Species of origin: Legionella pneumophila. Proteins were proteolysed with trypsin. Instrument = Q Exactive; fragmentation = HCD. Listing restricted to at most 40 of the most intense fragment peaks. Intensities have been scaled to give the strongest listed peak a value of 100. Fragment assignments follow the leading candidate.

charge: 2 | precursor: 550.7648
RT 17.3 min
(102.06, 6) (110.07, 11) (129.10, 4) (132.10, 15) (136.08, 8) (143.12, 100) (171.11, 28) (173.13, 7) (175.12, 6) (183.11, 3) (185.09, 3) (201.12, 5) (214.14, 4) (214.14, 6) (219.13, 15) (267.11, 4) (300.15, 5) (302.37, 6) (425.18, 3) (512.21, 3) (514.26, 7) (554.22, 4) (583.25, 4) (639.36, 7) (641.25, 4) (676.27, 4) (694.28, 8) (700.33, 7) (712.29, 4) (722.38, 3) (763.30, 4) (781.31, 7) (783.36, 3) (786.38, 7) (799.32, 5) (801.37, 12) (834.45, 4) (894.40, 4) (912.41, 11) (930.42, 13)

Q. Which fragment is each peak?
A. y1 at 132.10; y2 at 219.13; y5 at 514.26; y7 at 700.33; y8 at 801.37; y9 at 930.42; b2 at 171.11; b3 at 300.15; y2-H2O at 201.12; y8-H2O at 783.36; y9-H2O at 912.41; a2 at 143.12; EH internal at 267.11; TGEH internal at 425.18; Imm-E at 102.06; Imm-H at 110.07

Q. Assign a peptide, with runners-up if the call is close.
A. GIETGEHSASL
Certainty: 99%

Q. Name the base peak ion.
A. The annotation at m/z 143.12 is a2, which stands for the first 2 residues (GI), charge 1+, minus CO.

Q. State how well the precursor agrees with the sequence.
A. Using the theoretical m/z of 550.7646, one obtains an error of +0.4 ppm.

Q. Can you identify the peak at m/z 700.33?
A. The ion y7 accounts for m/z 700.33: the last 7 residues (GEHSASL), charge 1+.